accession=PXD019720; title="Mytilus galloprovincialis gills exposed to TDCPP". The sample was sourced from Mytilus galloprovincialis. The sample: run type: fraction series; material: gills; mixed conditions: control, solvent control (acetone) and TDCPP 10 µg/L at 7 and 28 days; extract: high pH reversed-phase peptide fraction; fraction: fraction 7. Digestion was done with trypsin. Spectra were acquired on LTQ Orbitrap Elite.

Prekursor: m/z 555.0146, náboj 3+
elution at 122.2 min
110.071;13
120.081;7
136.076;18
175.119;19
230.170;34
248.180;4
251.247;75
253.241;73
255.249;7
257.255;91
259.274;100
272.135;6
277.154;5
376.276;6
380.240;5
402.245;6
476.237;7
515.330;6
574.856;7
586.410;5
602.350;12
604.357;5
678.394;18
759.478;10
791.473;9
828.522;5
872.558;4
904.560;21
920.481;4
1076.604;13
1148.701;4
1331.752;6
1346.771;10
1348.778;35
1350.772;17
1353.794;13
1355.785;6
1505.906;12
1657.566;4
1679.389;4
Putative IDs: {"[TMT6plex]-K[TMT6plex]GDIIYIINR": 0.99}
Precursor error: -0.9 ppm | Bonds covered: 7 of 9 | Taxon: Mytilus galloprovincialis | Measured neutral mass: 1662.022 Da | Residues whose order the peaks leave open: G2-D3, I8-N9
Matched peaks:
110.071;13 "unknown"
120.081;7 "unknown"
136.076;18 "immonium Y"
175.119;19 "y1"
230.170;34 "cleaved tag"
248.180;4 "unknown"
251.247;75 "unknown"
253.241;73 "unknown"
255.249;7 "unknown"
257.255;91 "unknown"
259.274;100 "unknown"
272.135;6 "y2-NH3"
277.154;5 "unknown"
376.276;6 "unknown"
380.240;5 "b3(2+)"
402.245;6 "y3"
476.237;7 "unknown"
515.330;6 "y4"
574.856;7 "b6(2+)"
586.410;5 "unknown"
602.350;12 "unknown"
604.357;5 "unknown"
678.394;18 "y5"
759.478;10 "b3"
791.473;9 "y6"
828.522;5 "unknown"
872.558;4 "b4"
904.560;21 "y7"
920.481;4 "unknown"
1076.604;13 "y9"
1148.701;4 "b6"
1331.752;6 "unknown"
1346.771;10 "unknown"
1348.778;35 "unknown"
1350.772;17 "unknown"
1353.794;13 "unknown"
1355.785;6 "unknown"
1505.906;12 "unknown"
1657.566;4 "unknown"
1679.389;4 "unknown"